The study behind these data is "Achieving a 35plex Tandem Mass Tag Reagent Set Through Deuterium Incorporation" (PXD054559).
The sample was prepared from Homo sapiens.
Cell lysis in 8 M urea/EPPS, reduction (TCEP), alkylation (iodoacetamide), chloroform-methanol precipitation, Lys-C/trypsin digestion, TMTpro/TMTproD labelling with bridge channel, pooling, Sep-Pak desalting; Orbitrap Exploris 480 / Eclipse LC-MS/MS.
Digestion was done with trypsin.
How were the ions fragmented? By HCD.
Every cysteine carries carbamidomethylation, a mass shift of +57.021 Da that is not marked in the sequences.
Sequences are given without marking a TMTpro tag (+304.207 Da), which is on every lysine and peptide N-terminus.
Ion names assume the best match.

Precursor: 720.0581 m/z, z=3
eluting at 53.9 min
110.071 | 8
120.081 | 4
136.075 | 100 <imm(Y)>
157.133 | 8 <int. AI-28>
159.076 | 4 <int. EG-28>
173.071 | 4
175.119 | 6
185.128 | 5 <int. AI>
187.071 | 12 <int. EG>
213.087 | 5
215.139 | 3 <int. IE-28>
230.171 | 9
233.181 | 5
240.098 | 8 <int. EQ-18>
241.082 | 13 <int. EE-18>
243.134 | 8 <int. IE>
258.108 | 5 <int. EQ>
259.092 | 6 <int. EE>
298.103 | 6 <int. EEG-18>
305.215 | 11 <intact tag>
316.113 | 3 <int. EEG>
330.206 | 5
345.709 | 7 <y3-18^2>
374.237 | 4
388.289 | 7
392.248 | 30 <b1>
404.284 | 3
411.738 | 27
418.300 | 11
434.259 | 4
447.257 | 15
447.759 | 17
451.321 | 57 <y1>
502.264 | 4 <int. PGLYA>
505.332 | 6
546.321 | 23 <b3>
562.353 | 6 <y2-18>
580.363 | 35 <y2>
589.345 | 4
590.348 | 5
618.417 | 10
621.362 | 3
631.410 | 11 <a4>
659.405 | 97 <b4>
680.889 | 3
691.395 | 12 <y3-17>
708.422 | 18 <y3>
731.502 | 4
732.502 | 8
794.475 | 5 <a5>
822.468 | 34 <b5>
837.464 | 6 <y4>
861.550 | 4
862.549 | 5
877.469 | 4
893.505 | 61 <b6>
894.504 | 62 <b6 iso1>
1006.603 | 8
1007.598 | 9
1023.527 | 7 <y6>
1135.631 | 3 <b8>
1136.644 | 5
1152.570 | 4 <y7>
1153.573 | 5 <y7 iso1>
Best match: SPGLYAIEEGEQEK, firm, 99%
Modifications: only the fixed ones
Theoretical neutral mass: 2157.1451 Da
Mass error: +3.4 ppm
Matched intensity: 76%
Source protein: Nuclear exosome regulator NRDE2 (NRDE2, Q9H7Z3)
Residues: 341-354
Protein's organism: Homo sapiens
Neutral mass: 2157.152 Da